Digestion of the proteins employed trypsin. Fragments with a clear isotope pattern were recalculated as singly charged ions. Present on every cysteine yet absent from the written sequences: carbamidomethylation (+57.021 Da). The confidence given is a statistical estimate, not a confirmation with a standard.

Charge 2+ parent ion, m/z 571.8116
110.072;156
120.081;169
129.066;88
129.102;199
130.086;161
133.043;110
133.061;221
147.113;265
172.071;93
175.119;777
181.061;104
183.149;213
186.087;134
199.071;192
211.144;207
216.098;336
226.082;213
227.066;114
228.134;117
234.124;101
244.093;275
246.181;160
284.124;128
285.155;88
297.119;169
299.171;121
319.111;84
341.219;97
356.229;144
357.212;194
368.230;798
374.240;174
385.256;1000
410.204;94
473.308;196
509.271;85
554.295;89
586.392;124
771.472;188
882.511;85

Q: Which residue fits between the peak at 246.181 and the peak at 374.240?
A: The difference is 128.059, which corresponds to glutamine (Q), residue mass 128.059.

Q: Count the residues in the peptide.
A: Length: 10 residues.

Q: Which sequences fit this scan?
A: NEQGQLVQVK
Confidence: 0.99

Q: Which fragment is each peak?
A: 216.098 a2, 244.093 b2, 147.113 y1, 226.082 b2-18, 129.102 y1-18, 473.308 y4, 357.212 y3-17, 771.472 y7, 374.240 y3, 130.086 y1-17, 246.181 y2, 356.229 y3-18, 586.392 y5, 299.171 int(GQL), 227.066 b2-17, 341.219 int(QLV), 882.511 y8-17

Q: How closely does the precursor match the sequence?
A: By calculation the m/z is 571.8118, which means an error of -0.4 ppm.

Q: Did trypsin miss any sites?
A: There are none.